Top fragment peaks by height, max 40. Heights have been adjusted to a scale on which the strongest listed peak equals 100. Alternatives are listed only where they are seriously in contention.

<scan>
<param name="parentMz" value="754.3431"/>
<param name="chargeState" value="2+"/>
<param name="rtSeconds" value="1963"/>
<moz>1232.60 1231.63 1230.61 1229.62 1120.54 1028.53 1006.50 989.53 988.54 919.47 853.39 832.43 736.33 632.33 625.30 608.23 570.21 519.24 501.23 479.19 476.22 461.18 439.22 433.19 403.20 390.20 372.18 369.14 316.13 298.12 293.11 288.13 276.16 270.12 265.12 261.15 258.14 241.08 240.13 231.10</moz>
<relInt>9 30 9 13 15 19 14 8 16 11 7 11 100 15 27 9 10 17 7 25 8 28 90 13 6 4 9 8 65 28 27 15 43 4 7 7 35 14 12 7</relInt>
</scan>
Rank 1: EEQNSSSLLEENK selected as M+1 (confidence 70%) / EEQ(+0.98)NSSSLLEENK (confidence 10%) / EEQN(+0.98)SSSLLEENK (confidence 5%)
Protein: AT-rich interactive domain-containing protein 4B (ARID4B, Q4LE39)
Position in protein: 752-764
Protein's organism: Homo sapiens
Precursor neutral mass: 1506.672 Da (M+1 peak)
Labelled peaks under the best match:
  261.15 y2
  390.20 y3
  519.24 y4
  832.43 y7
  919.47 y8
  1006.50 y9
  1120.54 y10
  372.18 y3-H2O
  501.23 y4-H2O
  241.08 b2-H2O
  369.14 b3-H2O
  570.21 b5-H2O
  231.10 a2

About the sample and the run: The sample derives from Homo sapiens. A methods benchmark asking whether a fast online 2D SCX-RP UHPLC-MS/MS workflow can match or beat long-gradient 1D RP UHPLC-MS/MS for proteome coverage, given total analysis time and sample amount. A human cell lysate digest was analysed by 1D runs with gradients from 45 to 600 min in triplicate, and by 2D runs with short or long gradients over SCX salt-step fractions. Sample details: run type: fraction series; material: cell lysate tryptic digest; method: 2D SCX-RP UHPLC-MS/MS, short gradients; fraction: SCX 10 mM salt step. Protease: trypsin. Fragment ions were generated by HCD.